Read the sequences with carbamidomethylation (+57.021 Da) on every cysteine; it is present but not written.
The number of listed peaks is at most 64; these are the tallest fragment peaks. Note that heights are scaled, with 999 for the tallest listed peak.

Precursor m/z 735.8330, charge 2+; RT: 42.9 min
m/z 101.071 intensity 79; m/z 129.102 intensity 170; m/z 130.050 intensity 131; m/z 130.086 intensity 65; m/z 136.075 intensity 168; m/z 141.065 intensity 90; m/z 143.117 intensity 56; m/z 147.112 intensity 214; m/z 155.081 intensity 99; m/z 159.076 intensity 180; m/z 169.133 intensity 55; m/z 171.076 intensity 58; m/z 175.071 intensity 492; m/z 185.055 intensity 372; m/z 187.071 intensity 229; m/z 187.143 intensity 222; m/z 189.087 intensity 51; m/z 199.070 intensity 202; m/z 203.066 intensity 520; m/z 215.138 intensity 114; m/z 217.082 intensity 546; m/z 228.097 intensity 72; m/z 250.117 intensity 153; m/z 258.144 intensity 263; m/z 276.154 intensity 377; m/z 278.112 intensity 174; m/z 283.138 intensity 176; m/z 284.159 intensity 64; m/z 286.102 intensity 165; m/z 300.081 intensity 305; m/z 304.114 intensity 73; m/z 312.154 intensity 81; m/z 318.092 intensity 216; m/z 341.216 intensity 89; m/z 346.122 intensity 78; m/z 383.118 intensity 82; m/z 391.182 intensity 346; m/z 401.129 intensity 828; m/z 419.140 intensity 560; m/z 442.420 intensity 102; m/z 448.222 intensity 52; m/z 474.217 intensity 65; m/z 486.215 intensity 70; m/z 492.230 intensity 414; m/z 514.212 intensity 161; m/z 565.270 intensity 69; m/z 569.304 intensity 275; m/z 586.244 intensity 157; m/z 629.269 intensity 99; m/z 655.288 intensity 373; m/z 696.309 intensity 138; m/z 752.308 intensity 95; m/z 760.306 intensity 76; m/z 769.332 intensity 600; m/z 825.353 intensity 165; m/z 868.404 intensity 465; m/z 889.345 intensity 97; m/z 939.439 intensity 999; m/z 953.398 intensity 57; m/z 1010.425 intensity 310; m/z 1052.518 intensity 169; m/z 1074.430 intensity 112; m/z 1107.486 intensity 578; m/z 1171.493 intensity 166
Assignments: 129.102 y1-18, 130.086 y1-17, 136.075 immonium Y, 147.112 y1, 175.071 a2, 185.055 b2-18, 187.143 int. TI-28, 189.087 int. DT-28, 199.070 int. DT-18, 203.066 b2, 215.138 int. TI, 217.082 int. DT, 250.117 int. NY-28, 258.144 y2-18, 276.154 y2, 278.112 int. NY, 286.102 int. SDT-18, 300.081 b3-18, 304.114 int. SDT, 318.092 b3, 346.122 int. TDE, 391.182 y3, 401.129 b4-18, 419.140 b4, 474.217 y4-18, 492.230 y4, 514.212 b5-18, 655.288 y5, 752.308 y6-17, 769.332 y6, 868.404 y7, 939.439 y8, 1052.518 y9
Top candidate: DSDTIAVNYTDEK, confident
Modifications: none | Molecular formula: C61H95N15O27 | Precursor mass error: -0.5 ppm | Explained intensity: 71% | From protein: SH3b domain-containing protein (HMPREF9195_01378, A0AA87NLI9) | Location: 277-289

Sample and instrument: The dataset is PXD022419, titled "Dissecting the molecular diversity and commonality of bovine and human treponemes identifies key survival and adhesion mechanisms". The sample: material: cell pellet. Protease used: trypsin. Source instrument: Q Exactive.